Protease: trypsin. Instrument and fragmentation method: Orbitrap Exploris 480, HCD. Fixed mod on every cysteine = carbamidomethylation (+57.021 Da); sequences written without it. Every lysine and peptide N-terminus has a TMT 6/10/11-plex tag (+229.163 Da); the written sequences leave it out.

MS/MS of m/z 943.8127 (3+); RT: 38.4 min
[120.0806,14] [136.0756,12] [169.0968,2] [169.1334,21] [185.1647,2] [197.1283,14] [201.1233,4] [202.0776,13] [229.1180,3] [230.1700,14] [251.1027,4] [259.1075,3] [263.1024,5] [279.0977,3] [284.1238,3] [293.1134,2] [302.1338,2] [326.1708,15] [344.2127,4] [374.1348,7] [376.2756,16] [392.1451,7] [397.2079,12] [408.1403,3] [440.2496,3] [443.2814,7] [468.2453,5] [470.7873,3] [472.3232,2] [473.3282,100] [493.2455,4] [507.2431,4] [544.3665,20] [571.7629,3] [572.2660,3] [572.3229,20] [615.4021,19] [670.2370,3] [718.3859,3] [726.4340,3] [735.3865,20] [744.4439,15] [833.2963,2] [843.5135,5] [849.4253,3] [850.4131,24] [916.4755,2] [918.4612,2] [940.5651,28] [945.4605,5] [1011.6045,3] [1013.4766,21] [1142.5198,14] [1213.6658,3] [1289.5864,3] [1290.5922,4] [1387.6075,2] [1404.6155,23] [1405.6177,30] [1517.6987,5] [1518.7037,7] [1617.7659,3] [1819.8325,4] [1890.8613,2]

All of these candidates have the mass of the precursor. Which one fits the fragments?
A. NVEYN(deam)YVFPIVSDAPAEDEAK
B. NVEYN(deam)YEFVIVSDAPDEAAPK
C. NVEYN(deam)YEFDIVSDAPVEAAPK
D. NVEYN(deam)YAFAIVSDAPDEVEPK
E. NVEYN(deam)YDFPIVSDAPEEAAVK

NVEYN(deam)YEFDIVSDAPVEAAPK (C).

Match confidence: very high
Assignments: 120.0806 (imm F), 136.0756 (imm Y), 169.0968 (internal AP), 169.1334 (internal PV-CO), 197.1283 (internal PV), 201.1233 (internal VE-CO), 229.1180 (internal VE), 230.1700 (intact tag), 251.1027 (internal YN(deam)-CO), 263.1024 (internal FD), 279.0977 (internal YN(deam)), 284.1238 (internal DAP), 293.1134 (internal EY), 302.1338 (internal VSD), 326.1708 (internal PVE), 344.2127 (b(1)), 374.1348 (internal EFD-H2O), 376.2756 (y(1)), 392.1451 (internal EFD), 397.2079 (internal APVE), 408.1403 (internal EYN(deam)), 443.2814 (b(2)), 468.2453 (internal PVEAA), 470.7873 (y(7)^2+), 473.3282 (y(2)), 544.3665 (y(3)), 572.3229 (b(3)), 615.4021 (y(4)), 726.4340 (y(5)-H2O), 735.3865 (b(4)), 744.4439 (y(5)), 843.5135 (y(6)), 850.4131 (b(5)), 940.5651 (y(7)), 1011.6045 (y(8)), 1013.4766 (b(6)), 1142.5198 (b(7)), 1213.6658 (y(10)), 1289.5864 (b(8)), 1290.5922 (b(8) 13C), 1404.6155 (b(9)), 1405.6177 (b(9) 13C), 1517.6987 (b(10)), 1518.7037 (b(10) 13C)